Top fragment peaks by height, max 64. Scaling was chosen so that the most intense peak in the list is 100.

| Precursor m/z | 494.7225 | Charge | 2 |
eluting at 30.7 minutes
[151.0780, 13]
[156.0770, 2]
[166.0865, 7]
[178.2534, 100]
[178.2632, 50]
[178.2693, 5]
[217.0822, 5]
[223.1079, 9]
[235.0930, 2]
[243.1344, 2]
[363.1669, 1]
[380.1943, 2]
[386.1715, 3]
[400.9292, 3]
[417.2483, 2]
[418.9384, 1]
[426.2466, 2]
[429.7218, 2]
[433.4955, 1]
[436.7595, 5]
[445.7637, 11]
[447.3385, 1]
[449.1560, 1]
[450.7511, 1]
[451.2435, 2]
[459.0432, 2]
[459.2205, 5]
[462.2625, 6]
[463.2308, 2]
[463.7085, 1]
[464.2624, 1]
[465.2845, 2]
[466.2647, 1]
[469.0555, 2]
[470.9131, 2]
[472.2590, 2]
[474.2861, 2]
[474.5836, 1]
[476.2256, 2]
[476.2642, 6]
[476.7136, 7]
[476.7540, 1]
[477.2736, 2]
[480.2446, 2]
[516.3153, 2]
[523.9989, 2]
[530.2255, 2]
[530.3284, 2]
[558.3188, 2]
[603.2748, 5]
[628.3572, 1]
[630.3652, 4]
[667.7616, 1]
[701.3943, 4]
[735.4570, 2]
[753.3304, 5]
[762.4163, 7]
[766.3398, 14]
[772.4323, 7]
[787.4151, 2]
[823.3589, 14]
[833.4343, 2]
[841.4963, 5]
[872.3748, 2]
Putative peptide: KSNEGSYGF
Confidence: 0.98
Not ruled out: n/a
Modifications: none; Chemical formula: C43H61N11O16; Theoretical neutral mass: 987.4298 Da; Precursor mass error: +0.7 ppm; Bond coverage: 4 of 8; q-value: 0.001; From protein: Phosphatidylinositol 3,4,5-trisphosphate-dependent Rac exchanger 2 protein (PREX2, Q70Z35); Observed mass: 987.430 Da
Fragment assignments: 166.0865 -> y1+ | 223.1079 -> y2+ | 386.1715 -> y3+ | 459.2205 -> b4+ | 530.2255 -> y5+ | 603.2748 -> b6+ | 766.3398 -> b7+ | 823.3589 -> b8+

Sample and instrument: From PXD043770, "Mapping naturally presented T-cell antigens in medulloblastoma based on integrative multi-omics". The sample analysed here came from Homo sapiens. Sample details: material: brain tumor tissue; clinical group: medulloblastoma; extract: HLA class I immunoprecipitation (W6/32). A protease was not used on the sample before the peptides were measured. MS/MS on Orbitrap Fusion Lumos, fragmentation by CID.